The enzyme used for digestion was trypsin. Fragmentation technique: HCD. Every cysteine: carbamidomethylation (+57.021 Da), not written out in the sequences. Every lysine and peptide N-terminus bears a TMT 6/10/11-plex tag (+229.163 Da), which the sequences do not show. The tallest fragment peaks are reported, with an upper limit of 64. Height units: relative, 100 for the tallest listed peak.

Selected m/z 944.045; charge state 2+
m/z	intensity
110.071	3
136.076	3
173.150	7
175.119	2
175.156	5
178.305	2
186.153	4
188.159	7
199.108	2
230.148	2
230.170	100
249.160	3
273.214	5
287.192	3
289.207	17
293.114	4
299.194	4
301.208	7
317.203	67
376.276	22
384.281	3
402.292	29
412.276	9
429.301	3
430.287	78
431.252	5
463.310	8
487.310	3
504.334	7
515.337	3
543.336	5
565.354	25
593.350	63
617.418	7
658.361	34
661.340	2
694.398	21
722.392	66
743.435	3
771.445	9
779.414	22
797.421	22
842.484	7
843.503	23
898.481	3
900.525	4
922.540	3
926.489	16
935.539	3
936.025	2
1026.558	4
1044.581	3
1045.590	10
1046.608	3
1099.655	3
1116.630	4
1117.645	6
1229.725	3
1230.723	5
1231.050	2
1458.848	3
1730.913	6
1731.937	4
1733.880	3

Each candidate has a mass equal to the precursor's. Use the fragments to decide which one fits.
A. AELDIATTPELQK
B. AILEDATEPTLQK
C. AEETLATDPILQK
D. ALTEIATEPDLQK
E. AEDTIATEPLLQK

Best fit: A

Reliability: high
Fragment ions: 376.28 -> y1, 504.33 -> y2, 617.42 -> y3, 843.50 -> y5, 1116.63 -> y8, 1229.73 -> y9, 301.21 -> b1, 543.34 -> b3, 658.36 -> b4, 771.45 -> b5, 842.48 -> b6, 1044.58 -> b8, 487.31 -> y2-NH3, 1026.56 -> b8-H2O, 273.21 -> a1, 515.34 -> a3, 935.54 -> precursor-NH3(2+), 230.17 -> cleaved tag